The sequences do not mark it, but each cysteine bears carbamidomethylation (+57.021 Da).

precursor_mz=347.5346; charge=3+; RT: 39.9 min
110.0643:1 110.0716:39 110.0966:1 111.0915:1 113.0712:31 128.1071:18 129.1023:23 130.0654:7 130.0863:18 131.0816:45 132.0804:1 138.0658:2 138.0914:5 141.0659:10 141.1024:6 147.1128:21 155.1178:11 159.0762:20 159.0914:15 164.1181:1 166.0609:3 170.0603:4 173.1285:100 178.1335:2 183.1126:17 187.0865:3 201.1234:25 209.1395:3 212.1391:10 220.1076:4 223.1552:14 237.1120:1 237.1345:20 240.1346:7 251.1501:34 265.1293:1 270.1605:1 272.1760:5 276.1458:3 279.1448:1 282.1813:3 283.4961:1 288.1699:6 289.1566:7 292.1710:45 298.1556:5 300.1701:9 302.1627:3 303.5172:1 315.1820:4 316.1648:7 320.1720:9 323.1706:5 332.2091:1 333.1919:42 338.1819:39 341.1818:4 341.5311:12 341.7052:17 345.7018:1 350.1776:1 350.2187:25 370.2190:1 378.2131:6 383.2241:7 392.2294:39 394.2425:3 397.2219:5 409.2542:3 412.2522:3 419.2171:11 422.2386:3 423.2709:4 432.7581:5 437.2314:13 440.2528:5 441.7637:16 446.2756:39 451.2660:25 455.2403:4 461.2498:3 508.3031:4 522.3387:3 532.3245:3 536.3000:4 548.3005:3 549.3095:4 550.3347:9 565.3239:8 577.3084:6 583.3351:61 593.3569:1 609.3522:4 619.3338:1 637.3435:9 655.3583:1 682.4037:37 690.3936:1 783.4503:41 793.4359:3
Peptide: GTVTVHLWK [0.99]
Elemental formula: C49H77N13O12 | Theoretical neutral mass: 1039.5815 Da | Matched intensity: 80% | Backbone bonds with an ion: 7 of 8 | Protein match: Inositol hexakisphosphate kinase 3 (IP6K3, Q96PC2) | Protein positions: 67-75
Labelled peaks:
TV-CO internal: 173.1285
y4: 583.3351
a2: 131.0816
y4++: 292.1710
y2: 333.1919
y6: 783.4503
Imm-H: 110.0716
y3: 446.2756
TVH internal: 338.1819
y6++: 392.2294
y5: 682.4037
HL internal: 251.1501
VHL internal: 350.2187
TVHL internal: 451.2660
TV internal: 201.1234
y1-H2O: 129.1023
y1: 147.1128
b2: 159.0762
VH internal: 237.1345
y1-NH3: 130.0863
TV-H2O internal: 183.1126
y5++: 341.7052
y7++: 441.7637
Imm-W: 159.0914
HL-CO internal: 223.1552
HLW internal: 437.2314
parent-H2O+++: 341.5311
b2-H2O: 141.0659
TVH-H2O internal: 320.1720
LW internal: 300.1701
y4-H2O: 565.3239
b3-H2O: 240.1346
b6-H2O++: 289.1566
y6-H2O++: 383.2241
y2-NH3: 316.1648
b6-H2O: 577.3084
y7-H2O++: 432.7581
LW-CO internal: 272.1760
b5-H2O: 440.2528
y2-H2O: 315.1820
b4-H2O: 341.1818
VHLW internal: 536.3000
VH-CO internal: 209.1395
b7-H2O++: 345.7018
b7-H2O: 690.3936

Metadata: organism=Homo sapiens. The enzyme used for digestion was trypsin. Spectra were acquired by HCD fragmentation.